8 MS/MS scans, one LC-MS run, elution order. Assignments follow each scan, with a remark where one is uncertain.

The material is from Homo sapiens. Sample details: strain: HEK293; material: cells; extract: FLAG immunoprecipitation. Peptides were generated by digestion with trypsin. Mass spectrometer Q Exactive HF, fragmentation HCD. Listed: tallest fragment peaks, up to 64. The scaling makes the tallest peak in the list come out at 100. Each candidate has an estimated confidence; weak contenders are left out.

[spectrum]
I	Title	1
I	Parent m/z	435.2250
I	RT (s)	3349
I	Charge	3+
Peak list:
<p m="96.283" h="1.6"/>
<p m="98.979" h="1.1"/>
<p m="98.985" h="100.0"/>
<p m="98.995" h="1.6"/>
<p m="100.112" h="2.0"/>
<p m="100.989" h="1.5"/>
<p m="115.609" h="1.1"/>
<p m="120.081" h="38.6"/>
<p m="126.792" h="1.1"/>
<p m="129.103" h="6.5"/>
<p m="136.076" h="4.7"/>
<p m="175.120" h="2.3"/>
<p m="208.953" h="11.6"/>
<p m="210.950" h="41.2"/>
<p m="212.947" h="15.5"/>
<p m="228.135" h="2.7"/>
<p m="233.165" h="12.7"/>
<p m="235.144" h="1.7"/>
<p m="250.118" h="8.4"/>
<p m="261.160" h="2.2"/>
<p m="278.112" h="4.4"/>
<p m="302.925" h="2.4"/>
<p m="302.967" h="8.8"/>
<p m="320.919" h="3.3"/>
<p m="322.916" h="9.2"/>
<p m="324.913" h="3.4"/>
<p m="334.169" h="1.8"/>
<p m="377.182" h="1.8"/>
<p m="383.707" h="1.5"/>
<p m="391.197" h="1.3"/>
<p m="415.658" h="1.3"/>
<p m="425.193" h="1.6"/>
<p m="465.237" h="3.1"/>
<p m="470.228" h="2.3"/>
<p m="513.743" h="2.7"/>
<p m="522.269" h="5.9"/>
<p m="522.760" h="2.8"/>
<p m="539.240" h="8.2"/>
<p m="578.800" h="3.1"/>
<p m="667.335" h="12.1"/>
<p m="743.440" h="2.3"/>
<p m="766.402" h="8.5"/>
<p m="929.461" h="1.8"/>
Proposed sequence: FINYVKNCFR [99%]
Mods: none
Chemical formula: C61H90N16O14S
Taxon: Homo sapiens
Measured neutral mass: 1302.653 Da
Peaks accounted for: y1 = 175.120, y3 = 425.193, y4 = 539.240, y5 = 667.335, y5 2+ = 334.169, y6 = 766.402, y6 2+ = 383.707, y7 = 929.461, y7 2+ = 465.237, y9 2+ = 578.800, b2 = 261.160, y8-NH3 2+ = 513.743, a2 = 233.165, internal NYV = 377.182, internal INY = 391.197, immonium F = 120.081, immonium Y = 136.076

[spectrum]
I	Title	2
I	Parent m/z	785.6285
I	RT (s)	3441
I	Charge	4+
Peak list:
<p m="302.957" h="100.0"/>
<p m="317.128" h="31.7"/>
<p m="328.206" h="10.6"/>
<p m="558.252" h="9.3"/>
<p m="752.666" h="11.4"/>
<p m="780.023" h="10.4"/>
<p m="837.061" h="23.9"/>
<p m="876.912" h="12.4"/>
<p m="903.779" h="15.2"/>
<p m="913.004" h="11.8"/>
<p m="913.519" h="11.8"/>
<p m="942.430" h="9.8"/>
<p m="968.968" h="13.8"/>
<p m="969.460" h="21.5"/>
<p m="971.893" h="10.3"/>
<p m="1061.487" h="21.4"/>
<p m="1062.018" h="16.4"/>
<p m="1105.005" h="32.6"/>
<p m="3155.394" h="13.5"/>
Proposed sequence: MGQLSLGLESGQGQGQHEESWQDVPQRR isolated at M+2 [60%]
Measured neutral mass: 3138.485 Da (M+2 peak)
Peaks accounted for: y5 2+ = 328.206, y16 2+ = 968.968, y18 2+ = 1061.487, y19 2+ = 1105.005, y20 3+ = 780.023, b3 = 317.128

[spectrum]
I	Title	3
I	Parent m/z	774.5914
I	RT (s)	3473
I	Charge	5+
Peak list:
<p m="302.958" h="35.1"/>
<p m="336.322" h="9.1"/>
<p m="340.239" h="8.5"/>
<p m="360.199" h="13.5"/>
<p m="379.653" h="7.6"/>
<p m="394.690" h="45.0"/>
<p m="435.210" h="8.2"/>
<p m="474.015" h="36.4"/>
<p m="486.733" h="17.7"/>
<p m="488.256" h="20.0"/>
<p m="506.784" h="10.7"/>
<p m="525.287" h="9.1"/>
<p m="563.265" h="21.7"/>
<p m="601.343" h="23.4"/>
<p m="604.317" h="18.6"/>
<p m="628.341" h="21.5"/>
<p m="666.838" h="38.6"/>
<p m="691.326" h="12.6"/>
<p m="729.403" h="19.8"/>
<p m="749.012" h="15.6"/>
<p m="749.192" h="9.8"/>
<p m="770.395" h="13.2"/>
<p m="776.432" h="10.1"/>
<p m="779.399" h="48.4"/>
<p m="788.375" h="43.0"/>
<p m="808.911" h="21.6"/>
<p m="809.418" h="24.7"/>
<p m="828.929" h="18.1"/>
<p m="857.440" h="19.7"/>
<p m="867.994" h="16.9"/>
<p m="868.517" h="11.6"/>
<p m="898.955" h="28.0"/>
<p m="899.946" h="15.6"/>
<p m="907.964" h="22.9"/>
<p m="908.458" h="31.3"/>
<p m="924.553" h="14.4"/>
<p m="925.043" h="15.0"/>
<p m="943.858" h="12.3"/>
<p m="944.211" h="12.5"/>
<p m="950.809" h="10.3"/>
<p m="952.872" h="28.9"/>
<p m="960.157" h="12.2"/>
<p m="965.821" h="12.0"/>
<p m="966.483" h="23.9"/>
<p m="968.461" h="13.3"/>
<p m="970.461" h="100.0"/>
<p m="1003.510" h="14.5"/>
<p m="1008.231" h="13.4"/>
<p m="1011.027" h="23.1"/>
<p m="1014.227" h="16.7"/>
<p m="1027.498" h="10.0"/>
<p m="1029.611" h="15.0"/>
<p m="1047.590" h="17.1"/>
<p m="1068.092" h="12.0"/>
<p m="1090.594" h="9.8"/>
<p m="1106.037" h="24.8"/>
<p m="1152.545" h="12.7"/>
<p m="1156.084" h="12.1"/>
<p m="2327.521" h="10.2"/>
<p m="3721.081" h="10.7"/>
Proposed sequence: KMSLGGGRPYTPSPQVGTIPERPGWSGTPSPQGAEMR isolated at M+2 [90%]
Mods: none
Chemical formula: C167H264N50O52S2
Taxon: Homo sapiens
Measured neutral mass: 3867.921 Da (M+2 peak)
Peaks accounted for: y3 = 435.210, y5 = 563.265, y6 = 691.326, y7 = 788.375, y7 2+ = 394.690, y9 2+ = 486.733, y18 2+ = 970.461, y21 2+ = 1106.037, y29 3+ = 1027.498, b13 2+ = 666.838, b15 2+ = 779.399, b16 2+ = 828.929, b17 2+ = 857.440, b18 2+ = 907.964, b28 3+ = 965.821, b8-NH3 = 770.395, b18-H2O 2+ = 898.955, b18 2+ iso1 = 908.458

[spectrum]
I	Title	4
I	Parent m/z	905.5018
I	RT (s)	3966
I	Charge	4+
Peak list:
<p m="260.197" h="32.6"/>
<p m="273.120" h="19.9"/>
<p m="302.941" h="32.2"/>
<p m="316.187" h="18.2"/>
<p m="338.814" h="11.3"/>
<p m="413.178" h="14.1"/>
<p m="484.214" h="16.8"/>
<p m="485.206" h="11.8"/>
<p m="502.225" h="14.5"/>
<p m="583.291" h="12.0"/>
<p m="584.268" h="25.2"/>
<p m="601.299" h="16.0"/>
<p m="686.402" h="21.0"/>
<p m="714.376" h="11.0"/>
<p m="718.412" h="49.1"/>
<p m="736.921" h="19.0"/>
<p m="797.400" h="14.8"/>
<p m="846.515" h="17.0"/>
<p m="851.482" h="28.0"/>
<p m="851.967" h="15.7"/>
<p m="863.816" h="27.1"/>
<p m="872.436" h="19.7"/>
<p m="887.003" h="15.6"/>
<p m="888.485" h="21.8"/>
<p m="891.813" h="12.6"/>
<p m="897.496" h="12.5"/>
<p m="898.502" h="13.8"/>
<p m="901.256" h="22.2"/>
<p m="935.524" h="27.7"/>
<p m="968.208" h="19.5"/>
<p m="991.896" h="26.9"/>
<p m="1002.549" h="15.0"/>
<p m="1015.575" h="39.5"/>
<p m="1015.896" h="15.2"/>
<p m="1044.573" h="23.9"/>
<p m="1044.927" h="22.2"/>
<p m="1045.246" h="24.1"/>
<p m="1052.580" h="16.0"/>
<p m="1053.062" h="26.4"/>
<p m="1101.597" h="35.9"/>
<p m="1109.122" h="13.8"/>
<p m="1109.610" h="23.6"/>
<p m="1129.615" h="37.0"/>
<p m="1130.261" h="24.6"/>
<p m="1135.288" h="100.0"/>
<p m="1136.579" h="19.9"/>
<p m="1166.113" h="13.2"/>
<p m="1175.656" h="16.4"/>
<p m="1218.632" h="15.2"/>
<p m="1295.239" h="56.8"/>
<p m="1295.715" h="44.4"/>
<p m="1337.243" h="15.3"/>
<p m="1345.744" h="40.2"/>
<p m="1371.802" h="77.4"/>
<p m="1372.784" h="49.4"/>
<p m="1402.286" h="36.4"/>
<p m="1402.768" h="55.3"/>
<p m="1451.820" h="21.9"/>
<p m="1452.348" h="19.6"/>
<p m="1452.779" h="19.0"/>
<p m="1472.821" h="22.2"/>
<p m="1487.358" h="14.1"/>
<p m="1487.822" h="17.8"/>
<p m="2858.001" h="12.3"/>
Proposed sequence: TITGNSAAVITPFKLTTEATQTPVSNKKPVFDLK isolated at M+1 [95%]
Mods: none
Chemical formula: C163H269N41O51
Taxon: Homo sapiens
Measured neutral mass: 3617.978 Da (M+1 peak)
Peaks accounted for: y2 = 260.197, y6 = 718.412, y7 = 846.515, y12 = 1371.802, y12 2+ = 686.402, y13 2+ = 736.921, y15 2+ = 851.482, y16 2+ = 887.003, y19 2+ = 1052.580, y20 2+ = 1109.122, y23 2+ = 1295.239, y23 3+ = 863.816, y24 2+ = 1345.744, y24 3+ = 897.496, y25 2+ = 1402.286, y26 2+ = 1451.820, y26 3+ = 968.208, y27 2+ = 1487.358, y27 3+ = 991.896, y28 3+ = 1015.575, y29 3+ = 1044.573, y31 3+ = 1101.597, y32 3+ = 1135.288, b3 = 316.187, y24-NH3 2+ = 1337.243, internal TGN = 273.120

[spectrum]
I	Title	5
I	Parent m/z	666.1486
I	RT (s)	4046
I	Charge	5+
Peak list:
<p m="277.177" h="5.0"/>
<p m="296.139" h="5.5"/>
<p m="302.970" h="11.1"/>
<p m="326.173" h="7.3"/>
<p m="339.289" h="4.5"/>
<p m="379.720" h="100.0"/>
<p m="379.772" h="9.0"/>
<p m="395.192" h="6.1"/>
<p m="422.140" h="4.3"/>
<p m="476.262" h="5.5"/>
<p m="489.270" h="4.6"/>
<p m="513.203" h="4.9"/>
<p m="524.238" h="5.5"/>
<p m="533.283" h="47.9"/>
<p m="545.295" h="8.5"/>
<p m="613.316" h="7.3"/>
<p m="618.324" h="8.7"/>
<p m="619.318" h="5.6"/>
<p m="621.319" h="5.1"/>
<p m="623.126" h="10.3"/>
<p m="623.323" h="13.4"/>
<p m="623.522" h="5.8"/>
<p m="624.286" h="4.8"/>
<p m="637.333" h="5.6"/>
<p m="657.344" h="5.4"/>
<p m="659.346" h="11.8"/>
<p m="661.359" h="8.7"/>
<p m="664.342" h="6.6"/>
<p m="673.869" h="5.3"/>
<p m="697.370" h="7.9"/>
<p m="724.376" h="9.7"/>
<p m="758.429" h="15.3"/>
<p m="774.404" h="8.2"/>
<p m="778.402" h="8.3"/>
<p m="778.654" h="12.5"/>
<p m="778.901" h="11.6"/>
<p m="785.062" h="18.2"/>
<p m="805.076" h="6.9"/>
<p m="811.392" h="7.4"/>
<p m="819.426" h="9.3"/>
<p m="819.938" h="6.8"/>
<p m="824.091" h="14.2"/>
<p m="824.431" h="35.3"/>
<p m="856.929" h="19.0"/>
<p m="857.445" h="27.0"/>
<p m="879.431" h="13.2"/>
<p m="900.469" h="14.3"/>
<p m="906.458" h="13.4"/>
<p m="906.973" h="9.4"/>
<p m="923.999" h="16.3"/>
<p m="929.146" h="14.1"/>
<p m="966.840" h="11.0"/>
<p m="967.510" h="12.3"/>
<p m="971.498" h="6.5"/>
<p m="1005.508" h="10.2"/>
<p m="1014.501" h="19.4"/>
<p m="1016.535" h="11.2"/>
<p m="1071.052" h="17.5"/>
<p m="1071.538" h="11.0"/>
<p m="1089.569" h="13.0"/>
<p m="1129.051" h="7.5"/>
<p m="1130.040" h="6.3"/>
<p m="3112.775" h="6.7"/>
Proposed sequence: TLPDLSEVGPFHGQPLGPGLRPGEDPKGPFGR isolated at M+2 [90%]
Mods: none
Chemical formula: C150H230N42O44
Taxon: Homo sapiens
Measured neutral mass: 3325.707 Da (M+2 peak)
Peaks accounted for: y4 = 476.262, y5 = 533.283, y7 = 758.429, y7 2+ = 379.720, y18 2+ = 923.999, y20 2+ = 1016.535, y23 3+ = 805.076, y24 3+ = 824.091, y27 3+ = 929.146, y28 3+ = 966.840, internal LPD = 326.173, y24 3+ iso1 = 824.431

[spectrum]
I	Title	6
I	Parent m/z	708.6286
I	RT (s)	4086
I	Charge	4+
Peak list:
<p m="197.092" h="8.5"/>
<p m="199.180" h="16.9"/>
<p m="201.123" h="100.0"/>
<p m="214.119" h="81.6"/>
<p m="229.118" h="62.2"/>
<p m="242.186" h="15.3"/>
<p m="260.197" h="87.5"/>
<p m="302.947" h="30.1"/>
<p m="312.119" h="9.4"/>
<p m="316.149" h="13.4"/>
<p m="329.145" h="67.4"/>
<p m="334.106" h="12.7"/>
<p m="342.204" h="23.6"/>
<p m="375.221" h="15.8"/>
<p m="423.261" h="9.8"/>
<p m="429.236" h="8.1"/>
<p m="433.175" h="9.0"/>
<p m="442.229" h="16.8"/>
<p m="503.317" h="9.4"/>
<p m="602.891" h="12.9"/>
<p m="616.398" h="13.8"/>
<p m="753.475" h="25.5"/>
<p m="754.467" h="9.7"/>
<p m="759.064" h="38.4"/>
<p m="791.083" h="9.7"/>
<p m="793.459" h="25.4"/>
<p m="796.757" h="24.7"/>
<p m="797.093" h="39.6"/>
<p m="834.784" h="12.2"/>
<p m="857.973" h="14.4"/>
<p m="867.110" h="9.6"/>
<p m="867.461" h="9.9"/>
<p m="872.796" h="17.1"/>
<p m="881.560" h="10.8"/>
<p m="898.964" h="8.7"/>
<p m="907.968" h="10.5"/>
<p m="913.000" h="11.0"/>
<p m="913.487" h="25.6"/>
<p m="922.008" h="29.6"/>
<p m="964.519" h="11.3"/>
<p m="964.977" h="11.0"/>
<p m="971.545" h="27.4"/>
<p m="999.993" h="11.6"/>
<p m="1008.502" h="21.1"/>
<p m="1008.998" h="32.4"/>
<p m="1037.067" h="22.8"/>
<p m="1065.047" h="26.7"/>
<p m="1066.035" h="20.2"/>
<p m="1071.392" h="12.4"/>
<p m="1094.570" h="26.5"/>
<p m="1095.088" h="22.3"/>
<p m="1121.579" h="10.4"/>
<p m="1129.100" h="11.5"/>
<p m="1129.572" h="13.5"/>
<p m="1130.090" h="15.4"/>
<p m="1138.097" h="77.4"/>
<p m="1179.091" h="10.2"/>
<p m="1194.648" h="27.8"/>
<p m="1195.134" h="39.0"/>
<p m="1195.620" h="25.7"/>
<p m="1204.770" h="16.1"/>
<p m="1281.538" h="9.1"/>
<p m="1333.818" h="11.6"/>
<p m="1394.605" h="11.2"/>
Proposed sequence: NVDLLSDMVQEHDEPILKHLKDIK isolated at M+2 [99%]
Mods: none
Chemical formula: C124H205N33O40S
Taxon: Homo sapiens
Measured neutral mass: 2830.485 Da (M+2 peak)
Peaks accounted for: y2 = 260.197, y3 = 375.221, y4 = 503.317, y5 = 616.398, y6 = 753.475, y7 = 881.560, y10 = 1204.770, y10 2+ = 602.891, y11 = 1333.818, y13 2+ = 793.459, y14 2+ = 857.973, y15 2+ = 922.008, y16 2+ = 971.545, y17 2+ = 1037.067, y18 2+ = 1094.570, y19 2+ = 1138.097, y19 3+ = 759.064, y20 2+ = 1194.648, y20 3+ = 796.757, y22 3+ = 872.796, b2 = 214.119, b3 = 329.145, b4 = 442.229, y2-H2O = 242.186, y15-H2O 2+ = 913.000, y15-NH3 2+ = 913.487, y19-H2O 2+ = 1129.100, y19-NH3 2+ = 1129.572, b2-NH3 = 197.092, b3-NH3 = 312.119, internal LS = 201.123, internal DL = 229.118, internal LSD = 316.149, internal SDM = 334.106, internal DLL = 342.204, internal DLLS = 429.236, internal SDMV = 433.175, y20 3+ iso1 = 797.093

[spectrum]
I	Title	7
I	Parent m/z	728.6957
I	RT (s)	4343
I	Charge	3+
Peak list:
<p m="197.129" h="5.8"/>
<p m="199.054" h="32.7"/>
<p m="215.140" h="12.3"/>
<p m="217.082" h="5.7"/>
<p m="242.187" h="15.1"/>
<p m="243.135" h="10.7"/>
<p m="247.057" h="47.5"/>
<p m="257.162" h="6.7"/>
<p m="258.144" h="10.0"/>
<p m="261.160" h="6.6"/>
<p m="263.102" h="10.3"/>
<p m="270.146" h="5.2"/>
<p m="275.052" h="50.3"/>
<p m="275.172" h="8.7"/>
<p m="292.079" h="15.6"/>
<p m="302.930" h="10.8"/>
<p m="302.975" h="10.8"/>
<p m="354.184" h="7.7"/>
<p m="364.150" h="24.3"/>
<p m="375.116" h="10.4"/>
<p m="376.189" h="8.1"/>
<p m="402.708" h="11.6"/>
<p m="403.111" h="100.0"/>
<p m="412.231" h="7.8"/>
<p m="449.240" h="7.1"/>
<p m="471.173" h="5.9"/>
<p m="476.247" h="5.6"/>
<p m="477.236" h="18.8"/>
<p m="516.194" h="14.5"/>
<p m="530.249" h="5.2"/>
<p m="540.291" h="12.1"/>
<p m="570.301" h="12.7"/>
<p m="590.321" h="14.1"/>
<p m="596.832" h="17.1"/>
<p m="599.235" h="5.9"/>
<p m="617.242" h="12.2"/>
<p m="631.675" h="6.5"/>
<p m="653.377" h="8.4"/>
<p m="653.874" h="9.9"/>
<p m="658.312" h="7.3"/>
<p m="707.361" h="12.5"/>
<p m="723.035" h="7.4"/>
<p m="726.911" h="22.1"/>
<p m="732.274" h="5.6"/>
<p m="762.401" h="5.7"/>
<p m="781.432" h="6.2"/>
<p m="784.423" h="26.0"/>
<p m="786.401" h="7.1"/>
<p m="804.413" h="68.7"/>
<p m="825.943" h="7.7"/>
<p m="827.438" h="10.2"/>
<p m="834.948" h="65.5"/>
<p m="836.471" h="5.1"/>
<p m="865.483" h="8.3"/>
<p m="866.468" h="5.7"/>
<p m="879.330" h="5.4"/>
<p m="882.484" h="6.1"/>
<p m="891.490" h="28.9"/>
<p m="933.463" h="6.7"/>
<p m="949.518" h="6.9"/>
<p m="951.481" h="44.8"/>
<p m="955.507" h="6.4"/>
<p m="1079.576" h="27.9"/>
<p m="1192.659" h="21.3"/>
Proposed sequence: C(+39.99)MQLTDFILKFPHSAHQK [75%]
Measured neutral mass: 2183.065 Da
Peaks accounted for: y2 = 275.172, y3 = 412.231, y5 = 570.301, y6 = 707.361, y6 2+ = 354.184, y7 = 804.413, y7 2+ = 402.708, y8 = 951.481, y8 2+ = 476.247, y9 = 1079.576, y9 2+ = 540.291, y10 = 1192.659, y10 2+ = 596.832, y11 2+ = 653.377, y12 2+ = 726.911, y13 2+ = 784.423, y14 2+ = 834.948, y15 2+ = 891.490, b2 = 275.052, b3 = 403.111, b4 = 516.194, b5 = 617.242, b6 = 732.274, b7 = 879.330, y2-H2O = 257.162, y2-NH3 = 258.144, y7-H2O = 786.401, y8-H2O = 933.463, y14-H2O 2+ = 825.943, y15-H2O 2+ = 882.484, b5-H2O = 599.235, a2 = 247.057, a3 = 375.116, internal LT-H2O = 197.129, internal LT = 215.140, internal TD = 217.082, internal LK = 242.187, internal FI = 261.160, internal DF = 263.102, internal TDF = 364.150, internal DFI = 376.189, internal LTDF = 477.236, internal PHSAH = 530.249, internal PHSAHQ = 658.312, y11 2+ iso1 = 653.874

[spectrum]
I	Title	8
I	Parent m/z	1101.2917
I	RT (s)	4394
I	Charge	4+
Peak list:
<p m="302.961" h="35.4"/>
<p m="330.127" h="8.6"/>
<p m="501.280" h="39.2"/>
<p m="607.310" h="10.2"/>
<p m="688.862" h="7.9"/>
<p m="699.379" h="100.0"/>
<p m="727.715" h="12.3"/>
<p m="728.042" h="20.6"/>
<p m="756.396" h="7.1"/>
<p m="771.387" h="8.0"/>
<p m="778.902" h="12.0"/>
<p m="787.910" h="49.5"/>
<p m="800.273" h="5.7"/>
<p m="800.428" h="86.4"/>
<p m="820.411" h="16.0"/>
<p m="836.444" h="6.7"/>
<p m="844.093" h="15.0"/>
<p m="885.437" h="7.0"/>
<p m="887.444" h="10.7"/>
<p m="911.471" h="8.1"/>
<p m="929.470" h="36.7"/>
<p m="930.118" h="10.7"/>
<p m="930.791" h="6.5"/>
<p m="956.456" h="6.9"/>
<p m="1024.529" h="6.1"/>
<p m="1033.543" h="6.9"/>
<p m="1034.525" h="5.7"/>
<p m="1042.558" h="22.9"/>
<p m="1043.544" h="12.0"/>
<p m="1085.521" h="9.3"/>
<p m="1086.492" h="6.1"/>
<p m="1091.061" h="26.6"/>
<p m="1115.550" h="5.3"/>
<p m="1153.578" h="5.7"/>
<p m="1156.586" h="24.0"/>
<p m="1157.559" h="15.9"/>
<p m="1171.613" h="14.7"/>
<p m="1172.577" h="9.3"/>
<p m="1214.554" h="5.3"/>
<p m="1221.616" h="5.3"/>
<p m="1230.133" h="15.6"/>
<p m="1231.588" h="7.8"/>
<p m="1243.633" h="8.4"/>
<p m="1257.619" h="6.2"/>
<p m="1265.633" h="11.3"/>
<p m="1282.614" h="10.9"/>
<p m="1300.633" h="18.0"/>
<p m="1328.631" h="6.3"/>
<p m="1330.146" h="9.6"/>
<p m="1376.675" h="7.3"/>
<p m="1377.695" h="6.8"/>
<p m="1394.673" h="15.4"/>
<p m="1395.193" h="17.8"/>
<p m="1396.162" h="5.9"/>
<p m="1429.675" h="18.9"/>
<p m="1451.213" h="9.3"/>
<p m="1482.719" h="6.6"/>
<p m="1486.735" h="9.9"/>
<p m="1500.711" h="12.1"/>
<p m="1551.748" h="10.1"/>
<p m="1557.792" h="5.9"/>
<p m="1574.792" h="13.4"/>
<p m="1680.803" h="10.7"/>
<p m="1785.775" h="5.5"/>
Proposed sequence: LKGLGC(+57.02)QTLGPHNPTPPPSLDMFAEELAEEELETPTPTQR isolated at M+1 [90%]
Mods: carbamidomethylation on C6
Chemical formula: C191H302N50O65S2
Taxon: Homo sapiens
Measured neutral mass: 4401.138 Da (M+1 peak)
Peaks accounted for: y4 = 501.280, y6 = 699.379, y7 = 800.428, y8 = 929.470, y9 = 1042.558, y10 = 1171.613, y11 = 1300.633, y12 = 1429.675, y13 = 1500.711, b13 2+ = 688.862, b15 = 1574.792, b15 2+ = 787.910, b16 2+ = 836.444, b20 2+ = 1033.543, b21 2+ = 1091.061, b21 3+ = 727.715, b22 2+ = 1156.586, b22 3+ = 771.387, b23 2+ = 1230.133, b23 3+ = 820.411, b24 2+ = 1265.633, b24 3+ = 844.093, b25 2+ = 1330.146, b26 2+ = 1394.673, b26 3+ = 930.118, b27 2+ = 1451.213, b28 2+ = 1486.735, b29 3+ = 1034.525, y8-H2O = 911.471, y9-H2O = 1024.529, y10-H2O = 1153.578, y11-H2O = 1282.614, y13-H2O = 1482.719, b15-NH3 = 1557.792, b15-H2O 2+ = 778.902, b23-NH3 2+ = 1221.616, internal AEE = 330.127, internal PPPSLD = 607.310